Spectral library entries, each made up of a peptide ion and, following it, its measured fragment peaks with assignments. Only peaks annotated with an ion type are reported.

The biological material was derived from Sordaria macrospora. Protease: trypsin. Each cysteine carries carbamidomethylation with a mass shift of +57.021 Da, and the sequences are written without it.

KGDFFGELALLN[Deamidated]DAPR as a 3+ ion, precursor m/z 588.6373
157.13 2 int(LA-28)
175.12 7 y1
185.13 2 int(LA)
187.07 2 int(GE)
199.18 6 int(LL-28)
227.17 2 int(LL)
255.15 10 y2-17
272.17 7 y2
300.16 1 int(GEL)
334.14 2 int(FGE)
343.21 47 y3
448.22 2 b4
458.24 39 y4
555.26 1 y5-18
556.24 6 y5-17
573.26 100 y5
595.28 3 b5
686.35 65 y6
763.34 3 b7-18
781.35 39 b7
799.43 17 y7
870.46 8 y8
894.43 37 b8
937.48 3 a9
947.46 3 b9-18
965.47 57 b9
1078.56 22 b10
How sure: 99%